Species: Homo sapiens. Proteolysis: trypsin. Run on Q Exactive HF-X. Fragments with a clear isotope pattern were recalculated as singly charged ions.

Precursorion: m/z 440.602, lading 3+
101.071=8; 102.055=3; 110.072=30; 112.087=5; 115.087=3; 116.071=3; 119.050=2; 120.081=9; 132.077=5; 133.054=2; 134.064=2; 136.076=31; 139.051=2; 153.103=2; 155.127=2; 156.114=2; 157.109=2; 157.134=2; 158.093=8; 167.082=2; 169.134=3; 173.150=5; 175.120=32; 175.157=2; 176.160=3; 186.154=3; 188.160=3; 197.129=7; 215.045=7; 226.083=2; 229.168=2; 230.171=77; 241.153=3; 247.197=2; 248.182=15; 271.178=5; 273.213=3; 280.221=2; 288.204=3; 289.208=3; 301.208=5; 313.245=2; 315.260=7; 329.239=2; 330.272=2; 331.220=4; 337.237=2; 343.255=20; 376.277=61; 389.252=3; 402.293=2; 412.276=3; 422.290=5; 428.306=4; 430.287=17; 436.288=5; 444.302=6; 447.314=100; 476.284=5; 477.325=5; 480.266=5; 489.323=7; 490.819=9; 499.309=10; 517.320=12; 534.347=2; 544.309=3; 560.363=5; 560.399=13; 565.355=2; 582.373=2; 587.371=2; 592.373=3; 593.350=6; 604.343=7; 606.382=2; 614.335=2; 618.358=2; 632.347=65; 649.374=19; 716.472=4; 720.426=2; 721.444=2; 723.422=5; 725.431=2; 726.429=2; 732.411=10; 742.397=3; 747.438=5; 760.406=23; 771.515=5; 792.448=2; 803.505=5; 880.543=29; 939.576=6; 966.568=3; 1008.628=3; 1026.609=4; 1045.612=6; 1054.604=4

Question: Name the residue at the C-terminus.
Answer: Lysine [K].

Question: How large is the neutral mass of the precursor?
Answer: Result 1318.784 Da; calc: (m/z − 1.00728) × 3.

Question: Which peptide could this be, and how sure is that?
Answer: [TMT6plex]-LSSDQIAK[TMT6plex] - 0.99

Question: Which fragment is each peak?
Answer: 376.277 y_1, 447.314 y_2, 560.399 y_3, 343.255 b_1, 430.287 b_2, 517.320 b_3, 632.347 b_4, 760.406 b_5, 412.276 b_2-H2O, 499.309 b_3-H2O, 614.335 b_4-H2O, 742.397 b_5-H2O, 315.260 a_1, 402.293 a_2, 489.323 a_3, 732.411 a_5, 101.071 imm. Q, 230.171 whole tag